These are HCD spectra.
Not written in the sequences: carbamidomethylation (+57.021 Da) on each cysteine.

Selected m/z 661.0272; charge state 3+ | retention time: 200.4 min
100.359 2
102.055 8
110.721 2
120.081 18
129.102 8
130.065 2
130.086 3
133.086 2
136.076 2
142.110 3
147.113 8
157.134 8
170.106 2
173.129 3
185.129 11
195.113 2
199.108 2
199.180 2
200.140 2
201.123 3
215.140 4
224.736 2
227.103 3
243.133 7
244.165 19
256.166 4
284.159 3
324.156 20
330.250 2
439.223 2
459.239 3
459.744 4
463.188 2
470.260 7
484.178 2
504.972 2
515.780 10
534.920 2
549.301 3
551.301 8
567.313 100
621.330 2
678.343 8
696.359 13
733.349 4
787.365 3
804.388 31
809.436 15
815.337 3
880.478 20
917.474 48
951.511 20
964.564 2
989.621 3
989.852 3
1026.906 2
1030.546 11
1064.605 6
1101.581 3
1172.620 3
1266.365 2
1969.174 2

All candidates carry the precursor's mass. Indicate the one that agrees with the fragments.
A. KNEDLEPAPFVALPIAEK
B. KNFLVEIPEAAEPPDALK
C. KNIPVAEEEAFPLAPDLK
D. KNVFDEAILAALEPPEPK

Answer: D (KNVFDEAILAALEPPEPK). Per candidate, the matched b and y ions number 1 for A, 1 for B, 1 for C and 19 for D.

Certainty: confident, 99%
Interpreted peaks: 147.113 is y1, 244.165 is y2, 470.260 is y4, 567.313 is y5, 284.159 is y5^2, 696.359 is y6, 809.436 is y7, 880.478 is y8, 951.511 is y9, 1064.605 is y10, 733.349 is b6, 804.388 is b7, 917.474 is b8, 459.239 is b8^2, 1030.546 is b9, 515.780 is b9^2, 1101.581 is b10, 551.301 is b10^2, 1172.620 is b11, 129.102 is y1-18, 130.086 is y1-17, 549.301 is y5-18, 678.343 is y6-18, 787.365 is b7-17, 157.134 is int AI-28, 185.129 is int AI, 195.113 is int PP, 199.108 is int EP-28, 215.140 is int LE-28, 227.103 is int EP, 243.133 is int LE, 256.166 is int LAA, 324.156 is int EPP, 102.055 is Imm-E, 120.081 is Imm-F